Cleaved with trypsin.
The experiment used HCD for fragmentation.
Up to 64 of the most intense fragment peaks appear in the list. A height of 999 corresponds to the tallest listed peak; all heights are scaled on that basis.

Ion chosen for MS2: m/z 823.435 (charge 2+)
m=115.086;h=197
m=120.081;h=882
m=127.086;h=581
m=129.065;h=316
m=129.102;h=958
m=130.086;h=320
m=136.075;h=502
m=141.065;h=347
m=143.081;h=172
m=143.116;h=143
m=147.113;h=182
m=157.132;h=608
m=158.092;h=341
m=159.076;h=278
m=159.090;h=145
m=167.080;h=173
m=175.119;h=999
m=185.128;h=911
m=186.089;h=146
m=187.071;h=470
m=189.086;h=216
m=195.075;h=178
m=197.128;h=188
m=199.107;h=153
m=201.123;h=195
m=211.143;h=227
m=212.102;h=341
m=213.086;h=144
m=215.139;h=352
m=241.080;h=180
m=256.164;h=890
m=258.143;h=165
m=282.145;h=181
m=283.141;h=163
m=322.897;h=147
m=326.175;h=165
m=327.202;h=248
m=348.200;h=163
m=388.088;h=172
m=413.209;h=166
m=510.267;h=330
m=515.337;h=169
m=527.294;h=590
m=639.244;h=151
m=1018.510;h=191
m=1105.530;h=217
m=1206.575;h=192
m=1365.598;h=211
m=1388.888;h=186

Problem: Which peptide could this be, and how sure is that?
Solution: AIAALTSSFEQPPSAR (99%)

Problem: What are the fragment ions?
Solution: y1 (175.119) | y5 (527.294) | y10 (1105.530) | y11 (1206.575) | b2 (185.128) | b3 (256.164) | b4 (327.202) | y1-17 (158.092) | y5-17 (510.267) | a2 (157.132) | int AA-28 (115.086) | int SA-18 (141.065) | int AA (143.081) | int SA (159.076) | int TS (189.086) | int LT-18 (197.128) | int LT (215.139) | int PPS (282.145) | imm. F (120.081)